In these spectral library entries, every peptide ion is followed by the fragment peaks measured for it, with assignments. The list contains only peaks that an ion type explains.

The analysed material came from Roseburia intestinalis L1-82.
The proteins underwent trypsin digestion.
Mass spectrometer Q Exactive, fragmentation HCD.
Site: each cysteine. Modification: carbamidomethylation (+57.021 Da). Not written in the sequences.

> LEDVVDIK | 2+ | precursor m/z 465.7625
72.081 13 immonium V
84.045 3 immonium E-18
84.081 6 immonium K-17
86.097 100 immonium L/I
102.055 8 immonium E
129.102 11 y1-18
130.086 4 y1-17
147.113 10 y1
187.108 5 DV-28 internal
215.103 9 DV internal
215.139 28 a2
242.186 2 y2-18
243.134 9 b2
245.077 2 ED internal
260.197 16 y2
314.171 5 DVV internal
344.145 2 EDV internal
358.161 5 b3
375.223 6 y3
429.198 6 DVVD internal
474.291 4 y4
573.362 3 y5
688.387 11 y6
817.430 5 y7
Reliability: 99%

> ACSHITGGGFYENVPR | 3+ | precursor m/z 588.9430
136.076 100 immonium Y
158.093 3 y1-17
175.119 15 y1
225.098 6 SH internal
244.093 4 EN internal
255.145 22 y2-17
265.118 8 YE-28 internal
272.171 36 y2
293.113 8 YE internal
371.240 11 y3
407.155 4 YEN internal
428.171 6 a4
456.166 12 b4
468.256 4 y4-17
485.283 47 y4
541.254 8 a5
569.250 12 b5
596.315 9 y5-18
614.325 48 y5
670.292 5 b6
777.388 35 y6
784.342 4 b8
813.365 4 a9
841.361 26 b9
960.436 10 a10
988.430 23 b10
Reliability: 99%

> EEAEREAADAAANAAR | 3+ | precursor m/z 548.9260
115.087 11 AA-28 internal
143.081 15 AA internal
158.092 8 y1-17
159.076 8 AD-28 internal
175.119 23 y1
186.087 10 AN internal
187.071 20 AD internal
201.087 11 EA internal
229.129 9 y2-17
231.097 19 a2
241.082 15 b2-18
246.156 10 y2
257.124 9 AAN internal
258.108 11 AAD internal
259.092 11 b2
300.167 11 y3-17
317.193 20 y3
414.209 7 y4-17
431.236 59 y4
502.273 100 y5
543.252 11 prec-17(3+)
573.310 63 y6
597.263 9 b5-18
644.347 36 y7
693.838 43 y14(2+)
726.304 22 b6-18
759.373 22 y8
797.342 23 b7-18
868.378 10 b8-18
983.405 48 b9-18
1001.416 20 b9
1054.439 16 b10-18
1072.454 10 b10
Reliability: 99%

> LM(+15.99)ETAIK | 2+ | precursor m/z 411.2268
74.061 2 immonium T
84.081 17 immonium K-17
86.097 100 immonium L/I
129.102 18 y1-18
130.086 12 y1-17
147.113 20 y1
197.128 7 b2-64
260.197 5 y2
261.127 4 b2
277.085 2 M(+15.99)E internal
284.124 3 ETA-18 internal
302.134 4 ETA internal
331.233 4 y3
379.226 10 prec-64(2+)
432.281 4 y4
449.170 2 M(+15.99)ETA internal
498.256 3 b5-64
543.314 3 y5-18
561.324 10 y5
611.340 2 b6-64
644.361 6 y6-64
708.359 7 y6
Reliability: 99%